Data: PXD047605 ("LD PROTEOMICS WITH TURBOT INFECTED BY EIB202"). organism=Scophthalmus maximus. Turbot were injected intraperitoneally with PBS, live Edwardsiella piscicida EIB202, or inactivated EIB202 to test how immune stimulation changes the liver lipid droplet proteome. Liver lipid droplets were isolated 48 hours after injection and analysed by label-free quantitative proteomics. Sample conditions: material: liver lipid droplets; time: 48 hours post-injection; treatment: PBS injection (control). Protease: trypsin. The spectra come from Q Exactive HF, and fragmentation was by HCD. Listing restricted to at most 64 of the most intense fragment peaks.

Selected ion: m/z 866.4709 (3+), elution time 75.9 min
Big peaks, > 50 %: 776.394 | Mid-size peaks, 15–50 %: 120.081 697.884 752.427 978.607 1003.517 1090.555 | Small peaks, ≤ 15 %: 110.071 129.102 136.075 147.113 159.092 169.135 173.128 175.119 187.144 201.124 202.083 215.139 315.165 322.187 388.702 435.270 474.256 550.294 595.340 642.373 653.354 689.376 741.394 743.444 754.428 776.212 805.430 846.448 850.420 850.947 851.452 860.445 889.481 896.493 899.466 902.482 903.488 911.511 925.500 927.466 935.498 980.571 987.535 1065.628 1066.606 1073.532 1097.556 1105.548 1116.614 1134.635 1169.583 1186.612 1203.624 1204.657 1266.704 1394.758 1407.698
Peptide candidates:
  LTSLTHVILSSNQLSNLPEDIFR (0.99)
Modifications: none; Molecular formula: C115H189N31O37; Explained intensity: 69%; Cleavages seen: 15 of 22; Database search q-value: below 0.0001
Annotation: 776.39 is y6; 1090.56 is y9; 1003.52 is y8; 697.88 is b13^2+; 120.08 is imm. F; 978.61 is b9; 752.43 is b7; 889.48 is y7; 1203.62 is y10; 175.12 is y1; 110.07 is imm. H; 911.51 is b17^2+; 388.70 is y6^2+; 1065.63 is b10; 215.14 is b2; 202.08 is int. SN; 1394.76 is b13; 754.43 is b14^2+; 689.38 is b13-17^2+; 1073.53 is y9-17; 1266.70 is b12; 1186.61 is y10-17; 187.14 is a2; 846.45 is b16-17^2+; 550.29 is y4; 435.27 is y3; 201.12 is int. SL; 173.13 is int. SL-28; 1134.64 is b11-18; 653.35 is b6; 315.17 is int. LSN; 322.19 is y2